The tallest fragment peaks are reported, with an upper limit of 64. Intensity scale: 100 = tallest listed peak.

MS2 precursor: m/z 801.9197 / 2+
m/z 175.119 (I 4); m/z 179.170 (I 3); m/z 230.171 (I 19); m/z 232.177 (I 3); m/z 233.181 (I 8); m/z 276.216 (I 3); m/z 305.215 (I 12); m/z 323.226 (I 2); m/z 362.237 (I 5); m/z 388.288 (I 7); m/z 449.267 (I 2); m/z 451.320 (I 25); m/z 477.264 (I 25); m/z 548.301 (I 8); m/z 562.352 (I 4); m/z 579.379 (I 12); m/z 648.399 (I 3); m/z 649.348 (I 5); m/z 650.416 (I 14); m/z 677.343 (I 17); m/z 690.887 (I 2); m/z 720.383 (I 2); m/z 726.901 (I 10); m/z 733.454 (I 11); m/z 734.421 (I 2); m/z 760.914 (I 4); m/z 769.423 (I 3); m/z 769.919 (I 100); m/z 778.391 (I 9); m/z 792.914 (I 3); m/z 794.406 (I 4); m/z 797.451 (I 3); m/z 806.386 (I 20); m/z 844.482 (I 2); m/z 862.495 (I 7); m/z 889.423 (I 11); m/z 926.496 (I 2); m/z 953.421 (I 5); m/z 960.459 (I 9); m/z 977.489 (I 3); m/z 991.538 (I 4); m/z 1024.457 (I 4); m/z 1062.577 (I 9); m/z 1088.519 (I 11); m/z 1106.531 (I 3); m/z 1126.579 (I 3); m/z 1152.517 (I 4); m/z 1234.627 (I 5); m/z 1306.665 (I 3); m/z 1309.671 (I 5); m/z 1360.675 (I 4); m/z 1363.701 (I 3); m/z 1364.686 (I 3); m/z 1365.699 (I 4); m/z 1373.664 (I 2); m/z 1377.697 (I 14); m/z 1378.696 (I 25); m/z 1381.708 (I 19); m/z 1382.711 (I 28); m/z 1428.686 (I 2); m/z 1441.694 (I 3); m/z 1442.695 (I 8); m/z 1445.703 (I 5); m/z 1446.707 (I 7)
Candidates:
1. [+304.2071]-GDAEEM[+15.9949]AQK[+304.2071]: 99%
Modified residues: a TMTpro tag on the N-terminus, oxidation on M6 and a TMTpro tag on K9 | Precursor error: +2.0 ppm | Explained intensity: 60% | Protein match: Band 4.1-like protein 2 (EPB41L2, O43491) | Position in protein: 127-135
Annotation:
m/z 175.119 (I 4) (unknown); m/z 179.170 (I 3) (unknown); m/z 230.171 (I 19) (unknown); m/z 232.177 (I 3) (unknown); m/z 233.181 (I 8) (unknown); m/z 276.216 (I 3) (unknown); m/z 305.215 (I 12) (cleaved tag); m/z 323.226 (I 2) (unknown); m/z 362.237 (I 5) (b1); m/z 388.288 (I 7) (unknown); m/z 449.267 (I 2) (a2); m/z 451.320 (I 25) (y1); m/z 477.264 (I 25) (b2); m/z 548.301 (I 8) (b3); m/z 562.352 (I 4) (y2-NH3); m/z 579.379 (I 12) (y2); m/z 648.399 (I 3) (unknown); m/z 649.348 (I 5) (a4); m/z 650.416 (I 14) (y3); m/z 677.343 (I 17) (b4); m/z 690.887 (I 2) (unknown); m/z 720.383 (I 2) (unknown); m/z 726.901 (I 10) (unknown); m/z 733.454 (I 11) (y4-CH4SO); m/z 734.421 (I 2) (unknown); m/z 760.914 (I 4) (unknown); m/z 769.423 (I 3) (unknown); m/z 769.919 (I 100) (prec-CH4SO²⁺); m/z 778.391 (I 9) (a5); m/z 792.914 (I 3) (prec-H2O²⁺); m/z 794.406 (I 4) (unknown); m/z 797.451 (I 3) (y4); m/z 806.386 (I 20) (b5); m/z 844.482 (I 2) (unknown); m/z 862.495 (I 7) (y5-CH4SO); m/z 889.423 (I 11) (b6-CH4SO); m/z 926.496 (I 2) (y5); m/z 953.421 (I 5) (b6); m/z 960.459 (I 9) (b7-CH4SO); m/z 977.489 (I 3) (unknown); m/z 991.538 (I 4) (y6-CH4SO); m/z 1024.457 (I 4) (b7); m/z 1062.577 (I 9) (y7-CH4SO); m/z 1088.519 (I 11) (b8-CH4SO); m/z 1106.531 (I 3) (unknown); m/z 1126.579 (I 3) (y7); m/z 1152.517 (I 4) (b8); m/z 1234.627 (I 5) (unknown); m/z 1306.665 (I 3) (unknown); m/z 1309.671 (I 5) (unknown); m/z 1360.675 (I 4) (unknown); m/z 1363.701 (I 3) (unknown); m/z 1364.686 (I 3) (unknown); m/z 1365.699 (I 4) (unknown); m/z 1373.664 (I 2) (unknown); m/z 1377.697 (I 14) (unknown); m/z 1378.696 (I 25) (unknown); m/z 1381.708 (I 19) (unknown); m/z 1382.711 (I 28) (unknown); m/z 1428.686 (I 2) (unknown); m/z 1441.694 (I 3) (unknown); m/z 1442.695 (I 8) (unknown); m/z 1445.703 (I 5) (unknown); m/z 1446.707 (I 7) (unknown)

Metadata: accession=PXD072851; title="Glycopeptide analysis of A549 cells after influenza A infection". Sample conditions: organism: Homo sapiens; influenza A virus; strain: A549; material: cells; fraction: F14. The protease here was trypsin. Fragment ions were generated by HCD.